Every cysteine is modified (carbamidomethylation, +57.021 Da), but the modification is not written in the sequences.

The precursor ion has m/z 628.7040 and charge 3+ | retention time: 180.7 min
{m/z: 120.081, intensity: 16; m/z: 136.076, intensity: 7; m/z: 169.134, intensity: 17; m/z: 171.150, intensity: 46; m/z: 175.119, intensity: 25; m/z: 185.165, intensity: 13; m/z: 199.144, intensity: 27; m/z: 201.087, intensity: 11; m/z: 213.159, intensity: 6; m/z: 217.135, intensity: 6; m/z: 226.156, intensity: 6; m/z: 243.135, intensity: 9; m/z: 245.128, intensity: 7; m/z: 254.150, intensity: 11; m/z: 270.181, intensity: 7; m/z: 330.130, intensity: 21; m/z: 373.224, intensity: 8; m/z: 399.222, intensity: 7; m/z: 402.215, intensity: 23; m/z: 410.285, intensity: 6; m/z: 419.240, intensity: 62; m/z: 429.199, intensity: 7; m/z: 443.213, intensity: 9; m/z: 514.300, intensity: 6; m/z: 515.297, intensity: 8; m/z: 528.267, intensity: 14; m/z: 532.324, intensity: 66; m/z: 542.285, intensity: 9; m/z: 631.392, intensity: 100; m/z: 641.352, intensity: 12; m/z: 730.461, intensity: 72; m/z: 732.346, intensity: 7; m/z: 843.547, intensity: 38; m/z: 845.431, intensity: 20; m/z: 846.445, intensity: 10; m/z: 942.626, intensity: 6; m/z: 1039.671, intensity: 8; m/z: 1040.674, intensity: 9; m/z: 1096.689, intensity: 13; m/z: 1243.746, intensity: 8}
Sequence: VVAEEIFGPVLVVLPFR
ID confidence: very high
Precursor mass error: -1.0 ppm
Matched intensity: 87%
Order taken from the database: P9-V10, P15-F16
Fragment ions: 120.081 = imm F | 171.150 = a2 | 175.119 = y1 | 185.165 = internal VL-CO | 199.144 = b2 | 201.087 = internal AE | 213.159 = internal VL | 217.135 = internal PF-CO | 243.135 = internal EI | 245.128 = internal PF | 254.150 = internal GPV | 270.181 = b3 | 330.130 = internal AEE | 399.222 = b4 | 402.215 = y3-NH3 | 419.240 = y3 | 429.199 = internal VAEE | 443.213 = internal AEEI | 515.297 = y4-NH3 | 528.267 = b5 | 532.324 = y4 | 631.392 = y5 | 641.352 = b6 | 730.461 = y6 | 843.547 = y7 | 1039.671 = y9 | 1040.674 = y9 isotope | 1096.689 = y10 | 1243.746 = y11

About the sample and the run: Organism(s): Dreissena rostriformis bugensis. Experimental condition: material: digestive gland. For digestion, trypsin was used. Acquisition was done on Q Exactive HF-X.